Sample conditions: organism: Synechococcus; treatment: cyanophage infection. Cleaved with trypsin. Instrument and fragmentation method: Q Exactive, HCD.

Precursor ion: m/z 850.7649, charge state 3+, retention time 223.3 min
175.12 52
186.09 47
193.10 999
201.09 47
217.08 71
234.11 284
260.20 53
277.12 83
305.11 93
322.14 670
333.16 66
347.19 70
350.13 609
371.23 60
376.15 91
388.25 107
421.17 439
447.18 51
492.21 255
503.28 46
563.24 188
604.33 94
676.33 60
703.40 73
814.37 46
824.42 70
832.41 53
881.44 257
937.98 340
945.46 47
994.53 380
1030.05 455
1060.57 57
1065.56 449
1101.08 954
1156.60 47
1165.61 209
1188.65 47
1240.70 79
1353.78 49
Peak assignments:
  186.09 NA internal
  193.10 a1
  201.09 EA internal
  217.08 TD internal
  260.20 y2
  322.14 a2
  350.13 b2
  371.23 y3-NH3
  388.25 y3
  421.17 b3
  492.21 b4
  503.28 y4
  563.24 b5
  604.33 y5
  676.33 b6
  703.40 y6
  824.42 y14++
  881.44 y15++
  937.98 y16++
  994.53 y17++
  1030.05 y18++
  1065.56 y19++
  1101.08 y20++
  1156.60 y21-H2O++
  1165.61 y21++
  1188.65 y10
Sequences that fit:
#1 (cam)-YEAAALLNAC(cam)LDRVTEVTDQLK | 0.80
Precursor neutral mass: 2549.273 Da